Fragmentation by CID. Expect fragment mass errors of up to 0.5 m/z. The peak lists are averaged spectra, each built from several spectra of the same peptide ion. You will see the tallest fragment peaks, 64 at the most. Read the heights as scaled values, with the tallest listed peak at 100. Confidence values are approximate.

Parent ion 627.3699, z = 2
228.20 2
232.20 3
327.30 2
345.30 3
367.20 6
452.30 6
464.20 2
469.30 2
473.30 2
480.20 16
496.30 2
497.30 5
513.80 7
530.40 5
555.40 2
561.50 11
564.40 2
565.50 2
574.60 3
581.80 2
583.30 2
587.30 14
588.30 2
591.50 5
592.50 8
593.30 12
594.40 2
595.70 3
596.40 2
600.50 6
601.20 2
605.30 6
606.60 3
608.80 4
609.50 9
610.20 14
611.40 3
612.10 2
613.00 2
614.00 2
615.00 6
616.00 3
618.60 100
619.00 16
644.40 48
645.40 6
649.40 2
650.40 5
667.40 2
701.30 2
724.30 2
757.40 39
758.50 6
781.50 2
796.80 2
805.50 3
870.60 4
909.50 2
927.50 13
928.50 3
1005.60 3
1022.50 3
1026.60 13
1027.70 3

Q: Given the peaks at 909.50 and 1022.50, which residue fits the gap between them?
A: The gap amounts to 113.00; the matching residue is leucine or isoleucine (L/I) at residue mass 113.08.

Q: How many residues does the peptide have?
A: Residues: 13.

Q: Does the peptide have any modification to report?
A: The answer is no.

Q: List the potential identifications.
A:
1. QVVGILGGGQLGR, probability 99%

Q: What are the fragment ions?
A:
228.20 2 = b2
232.20 3 = y2
327.30 2 = unassigned
345.30 3 = y3
367.20 6 = b4-NH3
452.30 6 = unassigned
464.20 2 = unassigned
469.30 2 = unassigned
473.30 2 = y4
480.20 16 = b5-NH3
496.30 2 = unassigned
497.30 5 = b5
513.80 7 = y11²⁺
530.40 5 = y5
555.40 2 = unassigned
561.50 11 = unassigned
564.40 2 = unassigned
565.50 2 = unassigned
574.60 3 = unassigned
581.80 2 = unassigned
583.30 2 = unassigned
587.30 14 = y6
588.30 2 = y6 M+1
591.50 5 = unassigned
592.50 8 = unassigned
593.30 12 = b6-NH3
594.40 2 = b6-NH3 M+1
595.70 3 = unassigned
596.40 2 = unassigned
600.50 6 = unassigned
601.20 2 = unassigned
605.30 6 = unassigned
606.60 3 = unassigned
608.80 4 = unassigned
609.50 9 = unassigned
610.20 14 = b6
611.40 3 = unassigned
612.10 2 = unassigned
613.00 2 = unassigned
614.00 2 = unassigned
615.00 6 = unassigned
616.00 3 = unassigned
618.60 100 = precursor-H2O²⁺
619.00 16 = unassigned
644.40 48 = y7
645.40 6 = y7 M+1
649.40 2 = b7-H2O
650.40 5 = b7-NH3
667.40 2 = b7
701.30 2 = unassigned
724.30 2 = unassigned
757.40 39 = y8
758.50 6 = y8 M+1
781.50 2 = b9
796.80 2 = unassigned
805.50 3 = unassigned
870.60 4 = y9
909.50 2 = b10
927.50 13 = y10
928.50 3 = y10 M+1
1005.60 3 = b11-NH3
1022.50 3 = b11
1026.60 13 = y11
1027.70 3 = y11 M+1

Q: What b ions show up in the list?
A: b2, b5, b6, b7, b9, b10 and b11.

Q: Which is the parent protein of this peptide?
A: Phosphoribosylaminoimidazole carboxylase (ade6, P15567), residues 5 to 17.